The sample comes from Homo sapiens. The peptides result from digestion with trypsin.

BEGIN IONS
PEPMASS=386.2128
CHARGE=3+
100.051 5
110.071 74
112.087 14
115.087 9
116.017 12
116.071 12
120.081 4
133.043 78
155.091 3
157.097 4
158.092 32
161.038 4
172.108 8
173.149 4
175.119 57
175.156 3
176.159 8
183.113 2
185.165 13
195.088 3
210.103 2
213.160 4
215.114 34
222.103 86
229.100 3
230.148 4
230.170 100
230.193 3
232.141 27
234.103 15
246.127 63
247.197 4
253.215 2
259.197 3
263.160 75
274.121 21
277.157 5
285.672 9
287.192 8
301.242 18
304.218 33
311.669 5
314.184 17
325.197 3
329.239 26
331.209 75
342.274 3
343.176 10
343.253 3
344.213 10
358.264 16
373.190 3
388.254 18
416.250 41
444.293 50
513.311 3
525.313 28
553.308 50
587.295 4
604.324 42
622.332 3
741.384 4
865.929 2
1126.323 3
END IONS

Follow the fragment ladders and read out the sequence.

The precursor ion at m/z 386.2128 carries charge 3+, so its neutral mass is 1155.617 Da.

The y-ion series, read from the C-terminus, with a start of 19.018 (water plus a proton):
y1 175.119: +156.101 = R
y2 232.141: +57.022 = G
y3 331.209: +99.068 = V
y4 444.293: +113.084 = L/I
y5 604.324: +160.031 = C(+57.02)
y6 741.384: +137.060 = H
Beyond the last y ion, up to the whole peptide (MH+): 415.24 = W with the terminal +229.16

b ions in order from the N-terminus, measured from a proton (1.007):
b1 416.250: +415.243 = W with the terminal +229.16
b2 553.308: +137.058 = H

With a calculated mass of 1155.617 Da, (+229.16)-WHC(+57.02)IVGR is the matched peptide. These steps cannot tell L from I.

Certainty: near certain
Fragment matches: immonium H 110.071, immonium R-NH3 112.087, immonium C(cam) 133.043, int VG 157.097, y1-NH3 158.092, y1 175.119, int IV-CO 185.165, int IV 213.160, y2-NH3 215.114, tag ion 230.170, y2 232.141, int C(+57.02)I-CO 246.127, int C(+57.02)I 274.121, b2++ 277.157, y3-NH3 314.184, y3 331.209, int C(+57.02)IV 373.190, a1 388.254, b1 416.250, y4 444.293, a2 525.313, b2 553.308, y5-NH3 587.295, y5 604.324, y6 741.384